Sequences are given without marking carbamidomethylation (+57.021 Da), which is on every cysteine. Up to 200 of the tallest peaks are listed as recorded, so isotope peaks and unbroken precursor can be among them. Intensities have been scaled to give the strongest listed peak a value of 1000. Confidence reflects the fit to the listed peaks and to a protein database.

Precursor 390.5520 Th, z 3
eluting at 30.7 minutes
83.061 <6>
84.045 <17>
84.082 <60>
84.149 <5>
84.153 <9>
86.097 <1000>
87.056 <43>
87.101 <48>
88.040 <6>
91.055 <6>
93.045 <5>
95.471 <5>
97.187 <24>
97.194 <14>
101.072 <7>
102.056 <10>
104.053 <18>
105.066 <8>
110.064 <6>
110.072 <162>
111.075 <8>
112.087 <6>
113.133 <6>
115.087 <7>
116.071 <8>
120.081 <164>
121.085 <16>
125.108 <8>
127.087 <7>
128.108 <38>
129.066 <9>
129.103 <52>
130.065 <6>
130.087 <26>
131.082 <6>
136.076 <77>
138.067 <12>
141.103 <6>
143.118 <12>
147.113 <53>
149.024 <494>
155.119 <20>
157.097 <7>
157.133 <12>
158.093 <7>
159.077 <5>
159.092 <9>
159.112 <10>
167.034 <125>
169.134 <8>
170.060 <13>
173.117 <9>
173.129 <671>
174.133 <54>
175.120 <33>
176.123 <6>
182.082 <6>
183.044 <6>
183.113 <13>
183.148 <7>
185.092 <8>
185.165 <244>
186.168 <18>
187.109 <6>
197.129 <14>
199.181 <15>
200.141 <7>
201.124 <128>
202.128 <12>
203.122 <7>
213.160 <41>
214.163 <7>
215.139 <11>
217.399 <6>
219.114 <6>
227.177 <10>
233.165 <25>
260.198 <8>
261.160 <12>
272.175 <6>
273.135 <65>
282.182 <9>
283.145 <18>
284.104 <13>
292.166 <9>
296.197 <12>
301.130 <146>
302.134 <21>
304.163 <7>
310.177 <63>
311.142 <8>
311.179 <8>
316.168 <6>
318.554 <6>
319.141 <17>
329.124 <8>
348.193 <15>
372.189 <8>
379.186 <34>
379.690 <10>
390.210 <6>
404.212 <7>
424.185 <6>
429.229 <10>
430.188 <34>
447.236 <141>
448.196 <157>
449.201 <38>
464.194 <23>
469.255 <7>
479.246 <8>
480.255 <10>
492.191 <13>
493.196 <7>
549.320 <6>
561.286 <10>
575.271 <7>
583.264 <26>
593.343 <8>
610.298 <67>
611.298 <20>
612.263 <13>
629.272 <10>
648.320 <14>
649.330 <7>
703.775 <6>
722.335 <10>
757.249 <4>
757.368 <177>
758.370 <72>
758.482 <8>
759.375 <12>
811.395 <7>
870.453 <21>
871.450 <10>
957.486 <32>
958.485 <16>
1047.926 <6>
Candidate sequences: {"VLSIFYHYK": "99%"}
Modifications: none | Chemical formula: C59H84N12O13 | Calculated mass: 1168.6281 Da | Intensity explained: 73% | Bonds covered: 7 of 8 | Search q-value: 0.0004 | Neutral mass: 1168.634 Da | Residues the ladder does not order: V1-L2
Marked peaks: 86.10 L/I immonium; 173.13 int. LS-CO; 185.17 a2; 757.37 y5; 120.08 F immonium; 110.07 H immonium; 448.20 int. FYH; 301.13 int. YH; 447.24 y3; 201.12 int. LS; 136.08 Y immonium; 758.37 y5 iso1; 610.30 y4; 273.14 int. YH-CO; 310.18 y2; 84.08 K-NH3 immonium; 174.13 int. LS-CO iso1; 147.11 y1; 129.10 y1-H2O; 87.10 L/I immonium iso1; 213.16 b2; 449.20 int. FYH iso1; 379.19 y5^2; 957.49 y7; 130.09 y1-NH3; 233.17 int. IF-CO; 464.19 int. YHY; 870.45 y6; 302.13 int. YH iso1; 611.30 y4 iso1; 283.15 int. FY-CO; 186.17 a2 iso1; 121.09 F immonium iso1; 958.49 y7 iso1; 348.19 int. SIF; 183.11 int. LS-H2O; 202.13 int. LS iso1; 759.38 y5 iso2; 261.16 int. IF; 871.45 y6 iso1; 379.69 y5^2 iso1; 429.23 y3-H2O; 561.29 int. IFYH; 292.17 y2-H2O; 282.18 b3-H2O; 311.18 y2 iso1; 479.25 y7^2; 311.14 int. FY; 111.08 H immonium iso1; 214.16 b2 iso1

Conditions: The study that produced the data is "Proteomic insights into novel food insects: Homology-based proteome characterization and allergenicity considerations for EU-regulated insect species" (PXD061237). Enzyme used for proteolysis: trypsin. The peptides were measured on Q Exactive HF.